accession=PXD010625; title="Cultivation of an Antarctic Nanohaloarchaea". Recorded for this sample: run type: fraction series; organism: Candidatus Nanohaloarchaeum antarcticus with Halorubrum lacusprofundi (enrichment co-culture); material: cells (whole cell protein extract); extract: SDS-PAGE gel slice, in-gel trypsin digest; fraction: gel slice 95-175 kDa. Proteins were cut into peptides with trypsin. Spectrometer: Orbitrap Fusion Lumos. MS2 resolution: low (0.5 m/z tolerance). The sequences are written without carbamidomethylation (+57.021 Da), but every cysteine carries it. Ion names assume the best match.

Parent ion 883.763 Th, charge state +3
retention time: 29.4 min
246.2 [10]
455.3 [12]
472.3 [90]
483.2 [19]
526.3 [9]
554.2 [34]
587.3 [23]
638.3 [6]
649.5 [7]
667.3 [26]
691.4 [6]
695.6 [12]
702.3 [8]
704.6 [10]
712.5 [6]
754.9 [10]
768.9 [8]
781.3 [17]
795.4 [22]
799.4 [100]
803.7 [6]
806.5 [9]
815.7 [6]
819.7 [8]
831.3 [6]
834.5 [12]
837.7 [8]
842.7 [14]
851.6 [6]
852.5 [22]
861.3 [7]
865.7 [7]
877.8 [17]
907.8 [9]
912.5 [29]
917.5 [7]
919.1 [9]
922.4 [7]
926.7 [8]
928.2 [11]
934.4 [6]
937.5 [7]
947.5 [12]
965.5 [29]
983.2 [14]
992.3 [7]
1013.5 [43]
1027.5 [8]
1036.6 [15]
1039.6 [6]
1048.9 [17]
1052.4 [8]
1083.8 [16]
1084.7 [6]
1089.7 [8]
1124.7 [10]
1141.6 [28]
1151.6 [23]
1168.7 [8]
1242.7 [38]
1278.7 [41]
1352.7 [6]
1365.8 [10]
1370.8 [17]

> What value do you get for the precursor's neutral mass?
From (m/z − 1.00728) × 3 we get 2648.267 Da.

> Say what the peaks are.
455.3 a4, 483.2 b4, 526.3 a5, 554.2 b5, 667.3 b6, 695.6 b13-H2O^2, 702.3 y6, 704.6 b13^2, 754.9 b14^2, 768.9 y21^3, 795.4 b7, 799.4 y7, 852.5 b8, 877.8 precursor-H2O^3, 912.5 y8, 919.1 y17-H2O^2, 928.2 y17^2, 937.5 a9, 947.5 b9-H2O, 965.5 b9, 983.2 y18-H2O^2, 992.3 y18^2, 1013.5 y9, 1036.6 b10, 1048.9 y19^2, 1124.7 y10-NH3, 1141.6 y10, 1151.6 b11, 1242.7 y11, 1352.7 y12-H2O, 1370.8 y12

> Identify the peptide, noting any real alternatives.
DTEHALQGIADKQTQTLPEDPEGR
Estimated probability: 0.99

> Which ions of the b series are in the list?
b4, b5, b6, b7, b8, b9, b10, b11, b13 and b14.

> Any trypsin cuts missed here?
Yes; the enzyme missed 1, after K12.

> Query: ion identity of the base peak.
You are looking at y7 at m/z 799.4, which corresponds to the last 7 residues (PEDPEGR), charge 1+.